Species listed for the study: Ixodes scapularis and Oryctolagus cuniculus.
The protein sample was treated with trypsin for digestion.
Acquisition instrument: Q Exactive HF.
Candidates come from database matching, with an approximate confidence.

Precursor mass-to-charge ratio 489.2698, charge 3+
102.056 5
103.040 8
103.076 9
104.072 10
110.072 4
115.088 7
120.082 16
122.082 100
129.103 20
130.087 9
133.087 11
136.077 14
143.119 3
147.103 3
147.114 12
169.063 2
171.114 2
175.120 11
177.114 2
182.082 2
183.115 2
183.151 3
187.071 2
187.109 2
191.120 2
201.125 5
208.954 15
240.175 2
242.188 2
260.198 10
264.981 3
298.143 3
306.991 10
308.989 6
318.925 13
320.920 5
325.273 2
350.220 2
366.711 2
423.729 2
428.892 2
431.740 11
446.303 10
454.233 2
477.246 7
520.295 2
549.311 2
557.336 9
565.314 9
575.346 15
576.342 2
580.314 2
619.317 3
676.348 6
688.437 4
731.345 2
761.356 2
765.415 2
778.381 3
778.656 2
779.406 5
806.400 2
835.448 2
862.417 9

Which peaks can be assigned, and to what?
m/z 102.06: imm. E
m/z 129.10: b2++
m/z 130.09: y1-NH3
m/z 136.08: imm. Y
m/z 147.11: y1
m/z 240.18: b2-NH3
m/z 242.19: y2-H2O
m/z 260.20: y2
m/z 446.30: y4
m/z 549.31: b4
m/z 557.34: y5-H2O
m/z 575.35: y5
m/z 688.44: y6
m/z 761.36: b6-NH3
m/z 778.38: b6

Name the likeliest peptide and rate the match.
KKYEDNLESVLK (99%)

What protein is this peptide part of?
Glutathione S-transferase (8030724, B7PSJ8, Ixodes scapularis), residues 125 to 136.

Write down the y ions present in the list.
y1, y2, y4, y5 and y6.

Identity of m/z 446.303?
Assignment for m/z 446.303: y4, i.e. the last 4 residues (SVLK), charge 1+.